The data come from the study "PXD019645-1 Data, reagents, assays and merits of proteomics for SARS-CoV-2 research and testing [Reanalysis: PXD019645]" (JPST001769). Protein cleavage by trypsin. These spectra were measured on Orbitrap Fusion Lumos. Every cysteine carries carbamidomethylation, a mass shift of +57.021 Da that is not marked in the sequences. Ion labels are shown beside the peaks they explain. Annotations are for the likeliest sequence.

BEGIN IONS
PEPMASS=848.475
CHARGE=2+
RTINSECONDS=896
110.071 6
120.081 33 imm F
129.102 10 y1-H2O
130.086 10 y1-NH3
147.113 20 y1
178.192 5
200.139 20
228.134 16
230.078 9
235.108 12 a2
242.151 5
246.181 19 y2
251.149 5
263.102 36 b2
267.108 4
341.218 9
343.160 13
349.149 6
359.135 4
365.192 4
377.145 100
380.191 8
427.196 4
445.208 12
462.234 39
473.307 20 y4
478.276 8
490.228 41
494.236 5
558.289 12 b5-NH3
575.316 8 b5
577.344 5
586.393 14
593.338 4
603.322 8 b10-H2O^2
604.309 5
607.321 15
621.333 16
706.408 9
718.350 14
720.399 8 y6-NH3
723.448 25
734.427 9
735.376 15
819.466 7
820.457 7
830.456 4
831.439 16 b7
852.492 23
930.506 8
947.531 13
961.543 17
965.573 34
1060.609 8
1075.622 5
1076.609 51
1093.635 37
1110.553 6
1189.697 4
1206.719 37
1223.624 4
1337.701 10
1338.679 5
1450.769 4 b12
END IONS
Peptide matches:
1. DFLKAQQKYTNIVK, almost certain, 99%
PTMs: none
Calculated monoisotopic mass: 1694.9356 Da
Observed mass: 1694.935 Da
Order not fixed by the main ion series: D1-F2, L3-A5, K8-T10, N11-I12